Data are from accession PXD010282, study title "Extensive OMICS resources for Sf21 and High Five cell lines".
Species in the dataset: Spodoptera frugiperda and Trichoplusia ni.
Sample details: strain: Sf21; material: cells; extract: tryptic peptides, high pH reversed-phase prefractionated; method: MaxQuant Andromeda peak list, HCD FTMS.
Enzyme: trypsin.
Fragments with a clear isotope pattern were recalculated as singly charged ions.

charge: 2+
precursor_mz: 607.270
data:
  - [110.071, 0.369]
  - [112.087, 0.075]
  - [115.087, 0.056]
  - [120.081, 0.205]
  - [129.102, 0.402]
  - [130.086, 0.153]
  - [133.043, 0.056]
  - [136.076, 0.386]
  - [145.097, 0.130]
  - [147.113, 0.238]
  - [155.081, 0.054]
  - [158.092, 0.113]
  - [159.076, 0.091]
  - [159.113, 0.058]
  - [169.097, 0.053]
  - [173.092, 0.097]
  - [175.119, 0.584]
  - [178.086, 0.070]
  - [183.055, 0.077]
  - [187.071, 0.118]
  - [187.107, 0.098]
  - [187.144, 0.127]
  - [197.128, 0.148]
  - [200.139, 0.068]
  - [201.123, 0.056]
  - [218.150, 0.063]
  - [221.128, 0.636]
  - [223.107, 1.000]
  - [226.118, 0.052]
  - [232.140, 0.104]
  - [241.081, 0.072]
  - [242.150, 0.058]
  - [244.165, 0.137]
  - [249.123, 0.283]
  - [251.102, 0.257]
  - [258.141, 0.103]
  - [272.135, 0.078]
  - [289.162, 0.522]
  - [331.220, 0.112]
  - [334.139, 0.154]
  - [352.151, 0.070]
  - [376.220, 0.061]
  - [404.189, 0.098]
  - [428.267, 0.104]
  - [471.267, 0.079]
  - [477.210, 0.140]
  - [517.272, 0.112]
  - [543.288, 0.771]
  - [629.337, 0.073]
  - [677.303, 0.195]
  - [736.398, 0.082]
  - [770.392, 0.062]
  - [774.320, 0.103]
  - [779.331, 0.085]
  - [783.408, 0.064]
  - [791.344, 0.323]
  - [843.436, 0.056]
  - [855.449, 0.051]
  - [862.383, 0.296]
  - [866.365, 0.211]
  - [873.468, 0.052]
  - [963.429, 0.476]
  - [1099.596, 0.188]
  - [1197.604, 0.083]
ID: SYTANC(cam)LDNR
Confidence in the match: 90%
Other possibilities: none close
PTMs: carbamidomethylation on C6
Molecular formula: C48H76N16O19S
Calculated monoisotopic mass: 1212.5193 Da
Intensity explained: 46%
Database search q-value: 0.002
Precursor neutral mass: 1212.525 Da
Residues whose order the peaks leave open: S1-Y2
Interpreted peaks: 112.087 is Imm-R-NH3, 133.043 is Imm-C(cam), 136.076 is Imm-Y, 145.097 is int. TA-CO, 155.081 is int. TA-H2O, 158.092 is y1-NH3+, 173.092 is int. TA, 175.119 is y1+, 223.107 is a2+, 251.102 is b2+, 272.135 is y2-NH3+, 289.162 is y2+, 334.139 is b3-H2O+, 352.151 is b3+, 404.189 is y3+, 517.272 is y4+, 677.303 is y5+, 774.320 is y6-NH3+, 791.344 is y6+, 862.383 is y7+, 963.429 is y8+